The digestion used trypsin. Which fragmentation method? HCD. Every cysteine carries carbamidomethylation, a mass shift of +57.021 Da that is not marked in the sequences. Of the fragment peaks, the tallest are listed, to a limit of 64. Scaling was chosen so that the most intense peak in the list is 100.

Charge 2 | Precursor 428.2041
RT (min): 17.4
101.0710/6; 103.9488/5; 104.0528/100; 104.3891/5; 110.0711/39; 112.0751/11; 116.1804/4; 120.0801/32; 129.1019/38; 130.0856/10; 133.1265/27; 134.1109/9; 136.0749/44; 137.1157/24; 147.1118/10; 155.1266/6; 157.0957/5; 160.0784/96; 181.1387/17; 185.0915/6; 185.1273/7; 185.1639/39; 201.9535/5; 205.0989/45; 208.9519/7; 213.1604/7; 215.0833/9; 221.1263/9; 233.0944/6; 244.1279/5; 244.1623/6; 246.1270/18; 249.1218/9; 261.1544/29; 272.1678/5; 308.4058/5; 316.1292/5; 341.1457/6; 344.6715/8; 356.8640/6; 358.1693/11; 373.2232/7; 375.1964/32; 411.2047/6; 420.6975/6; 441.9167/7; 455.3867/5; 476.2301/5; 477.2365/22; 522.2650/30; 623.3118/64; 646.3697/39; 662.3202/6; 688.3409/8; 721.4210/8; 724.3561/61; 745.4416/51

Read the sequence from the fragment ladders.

Converting the precursor at m/z 428.2041 (2+) to neutral mass gives 854.394 Da.

y ions: C-terminus first, starting mass water plus a proton (19.018):
y1 147.1118: +128.0940 = K
y2 261.1544: +114.0426 = N
y3 375.1964: +114.0420 = N
y4 522.2650: +147.0686 = F
y5 623.3118: +101.0468 = T
y6 724.3561: +101.0443 = T
From the last y ion to the whole peptide (MH+): 131.04 = M

Assigned peptide MTTFNNK, theoretical mass 854.396 Da.

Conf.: 0.99
Fragment assignments: 104.0528 imm. M; 120.0801 imm. F; 129.1019 y1-H2O; 130.0856 y1-NH3; 147.1118 y1; 205.0989 a2; 215.0833 b2-H2O; 221.1263 int(TF-CO); 233.0944 b2; 244.1279 y2-NH3; 249.1218 int(TF); 261.1544 y2; 316.1292 b3-H2O; 358.1693 y3-NH3; 375.1964 y3; 522.2650 y4; 623.3118 y5; 724.3561 y6